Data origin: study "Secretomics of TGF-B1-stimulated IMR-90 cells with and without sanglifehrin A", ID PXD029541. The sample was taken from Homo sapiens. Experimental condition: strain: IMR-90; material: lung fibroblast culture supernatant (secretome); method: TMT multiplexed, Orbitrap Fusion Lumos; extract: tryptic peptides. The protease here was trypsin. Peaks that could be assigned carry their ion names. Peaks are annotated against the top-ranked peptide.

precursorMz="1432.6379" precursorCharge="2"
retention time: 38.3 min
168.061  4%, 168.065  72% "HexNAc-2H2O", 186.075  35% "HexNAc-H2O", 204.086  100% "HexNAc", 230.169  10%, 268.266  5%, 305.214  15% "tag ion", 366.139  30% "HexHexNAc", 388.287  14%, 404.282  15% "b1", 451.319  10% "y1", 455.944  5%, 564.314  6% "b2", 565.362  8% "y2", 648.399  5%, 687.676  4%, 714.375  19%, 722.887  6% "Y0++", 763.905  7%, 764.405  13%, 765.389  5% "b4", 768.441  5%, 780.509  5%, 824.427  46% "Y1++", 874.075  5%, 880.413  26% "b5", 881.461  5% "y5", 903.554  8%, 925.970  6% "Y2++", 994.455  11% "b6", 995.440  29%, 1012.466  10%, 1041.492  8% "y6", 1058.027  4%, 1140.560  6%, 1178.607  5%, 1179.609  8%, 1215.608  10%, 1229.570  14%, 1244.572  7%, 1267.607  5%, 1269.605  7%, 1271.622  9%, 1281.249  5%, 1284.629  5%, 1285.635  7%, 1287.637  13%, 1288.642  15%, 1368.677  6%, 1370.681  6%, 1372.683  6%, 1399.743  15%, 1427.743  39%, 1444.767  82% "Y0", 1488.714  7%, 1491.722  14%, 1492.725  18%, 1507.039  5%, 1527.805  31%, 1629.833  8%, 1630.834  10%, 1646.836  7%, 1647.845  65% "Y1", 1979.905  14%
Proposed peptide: (+304.21)-VC(+57.02)SNDN(+1419.50)K(+304.21)
Estimated probability: 0.90
Mods: a TMTpro tag on the N-terminus, carbamidomethylation on C2, an N-glycan of composition HexNAc3Hex5 on N6 and a TMTpro tag on K7
Species: Homo sapiens
Residues the ladder does not order: S3-N4